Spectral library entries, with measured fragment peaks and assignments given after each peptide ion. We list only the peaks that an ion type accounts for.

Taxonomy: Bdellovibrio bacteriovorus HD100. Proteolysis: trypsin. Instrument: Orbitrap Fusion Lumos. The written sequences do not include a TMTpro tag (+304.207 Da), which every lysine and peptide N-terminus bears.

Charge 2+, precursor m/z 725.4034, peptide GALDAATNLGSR
302.145 34 <y3-NH3>
305.215 125 <intact tag>
319.173 39 <y3>
362.236 66 <b1>
415.230 63 <y4-NH3>
432.256 40 <y4>
433.272 134 <b2>
529.271 41 <y5-NH3>
546.298 47 <y5>
546.356 94 <b3>
661.382 334 <b4>
716.402 142 <precursor-H2O++>
716.892 63 <precursor-NH3++>
732.419 89 <b5>
789.420 1000 <y8>
803.459 139 <b6>
1017.529 82 <y10>
1018.546 78 <b8>
1088.567 94 <y11>
1131.630 48 <b9>
How sure: 0.99

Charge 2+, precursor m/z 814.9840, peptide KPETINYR
305.214 114 <intact tag>
321.155 29 <y2-NH3>
328.150 39 <internal-PET>
338.182 60 <y2>
435.197 119 <y3-NH3>
452.224 91 <y3>
532.833 59 <b4++>
565.309 65 <y4>
589.375 97 <b5++>
646.396 215 <b6++>
666.356 429 <y5>
709.521 134 <a1>
727.925 44 <b7++>
737.516 665 <b1>
805.978 126 <precursor-H2O++>
806.471 639 <precursor-NH3++>
875.425 109 <y7-NH3>
892.450 1000 <y7>
963.609 107 <b3>
1064.661 38 <b4>
1177.745 34 <b5>
1291.784 46 <b6>
How sure: 0.99

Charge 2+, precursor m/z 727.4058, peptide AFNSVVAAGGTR
216.097 91 <internal-GGT>
287.133 97 <internal-AGGT>
305.214 249 <intact tag>
348.255 255 <a1>
373.183 137 <y4-NH3>
376.251 807 <b1>
390.208 172 <y4>
444.220 108 <y5-NH3>
515.252 103 <y6-NH3>
523.319 263 <b2>
532.283 168 <y6>
631.352 251 <y7>
637.363 274 <b3>
712.403 282 <y8-H2O>
718.401 364 <precursor-H2O++>
718.893 800 <precursor-NH3++>
724.393 415 <b4>
730.420 166 <y8>
795.464 139 <a5>
817.452 379 <y9>
823.462 773 <b5>
914.467 113 <y10-NH3>
922.528 407 <b6>
931.495 351 <y10>
993.567 230 <b7>
1064.609 111 <b8>
1078.562 1000 <y11>
How sure: 0.99

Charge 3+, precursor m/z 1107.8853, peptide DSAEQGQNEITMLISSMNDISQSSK
226.082 65 <internal-NE-H2O>
244.093 100 <internal-NE>
420.241 171 <b1>
429.170 69 <internal-GQNE>
448.147 66 <internal-SMND>
451.320 326 <y1>
507.271 77 <b2>
520.337 73 <y2-H2O>
538.352 389 <y2>
578.309 315 <b3>
625.384 644 <y3>
707.352 684 <b4>
753.441 269 <y4>
822.463 66 <y5-H2O>
835.409 621 <b5>
840.473 1000 <y5>
892.432 169 <b6>
953.560 224 <y6>
1020.487 583 <b7>
1134.537 192 <b8>
1164.621 76 <y8-H2O>
1165.604 66 <y8-NH3>
1182.625 293 <y8>
1263.577 369 <b9>
1313.670 110 <y9>
1376.670 204 <b10>
1400.706 173 <y10>
1459.688 105 <b11-H2O>
1470.709 108 <y11-NH3>
1477.711 97 <b11>
1478.704 119 <b11 isotope>
1487.736 260 <y11>
1600.821 136 <y12>
1721.828 105 <b13>
How sure: 0.99